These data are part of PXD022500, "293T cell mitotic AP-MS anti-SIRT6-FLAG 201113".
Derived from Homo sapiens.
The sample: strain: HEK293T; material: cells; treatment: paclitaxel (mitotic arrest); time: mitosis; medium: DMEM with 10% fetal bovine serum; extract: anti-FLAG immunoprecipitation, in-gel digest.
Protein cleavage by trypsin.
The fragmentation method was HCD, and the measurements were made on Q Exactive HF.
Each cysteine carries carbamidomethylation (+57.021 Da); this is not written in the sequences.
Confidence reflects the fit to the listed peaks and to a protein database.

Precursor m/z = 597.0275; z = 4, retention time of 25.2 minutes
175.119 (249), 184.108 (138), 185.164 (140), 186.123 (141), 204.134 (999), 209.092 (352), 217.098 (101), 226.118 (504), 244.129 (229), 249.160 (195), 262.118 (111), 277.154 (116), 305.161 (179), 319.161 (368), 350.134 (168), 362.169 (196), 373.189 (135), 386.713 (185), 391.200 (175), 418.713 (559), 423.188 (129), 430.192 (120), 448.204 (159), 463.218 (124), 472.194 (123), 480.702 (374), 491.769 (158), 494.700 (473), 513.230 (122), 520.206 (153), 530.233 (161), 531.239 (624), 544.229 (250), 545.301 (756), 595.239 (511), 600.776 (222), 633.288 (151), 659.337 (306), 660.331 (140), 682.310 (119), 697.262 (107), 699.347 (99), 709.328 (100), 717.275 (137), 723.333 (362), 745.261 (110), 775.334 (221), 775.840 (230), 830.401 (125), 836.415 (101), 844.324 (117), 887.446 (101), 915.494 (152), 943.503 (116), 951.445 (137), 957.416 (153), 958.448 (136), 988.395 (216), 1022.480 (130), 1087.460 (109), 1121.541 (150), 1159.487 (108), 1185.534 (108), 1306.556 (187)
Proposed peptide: DKFNECGHVLYADIKM[+15.9949]EN[+0.9840]GK (99%)
Elemental formula: C102H157N27O35S2 | Precursor mass error: +1.3 ppm | Share of listed intensity explained: 65% | Bonds covered: 13 of 19 | Protein: Heterogeneous nuclear ribonucleoprotein M (HNRNPM, P52272) | Location: 671-690 | Neutral mass: 2384.081 Da | Residues whose order the peaks leave open: D1-K2, N4-H8, G19-K20
Annotation: 186.123 = y2-H2O; 204.134 = y2; 226.118 = b2-H2O; 244.129 = b2; 249.160 = int(LY-CO); 262.118 = int(FN); 277.154 = int(LY); 319.161 = y3; 350.134 = int(YAD); 362.169 = y6 2+; 373.189 = b3-H2O; 386.713 = y7-CH4SO 2+; 391.200 = b3; 418.713 = y7 2+; 430.192 = y4-H2O; 448.204 = y4; 463.218 = int(LYAD); 494.700 = b8 2+; 520.206 = int(KM[+15.9949]EN[+0.9840]); 531.239 = y5-CH4SO; 544.229 = b9 2+; 595.239 = y5; 600.776 = b10 2+; 659.337 = y6-CH4SO; 682.310 = b11 2+; 699.347 = y12 2+; 723.333 = y6; 775.334 = b13 2+; 775.840 = b13 2+ isotope; 836.415 = y7; 887.446 = y8-CH4SO; 951.445 = y8; 988.395 = b8; 1022.480 = y9; 1087.460 = b9; 1121.541 = y10-CH4SO; 1185.534 = y10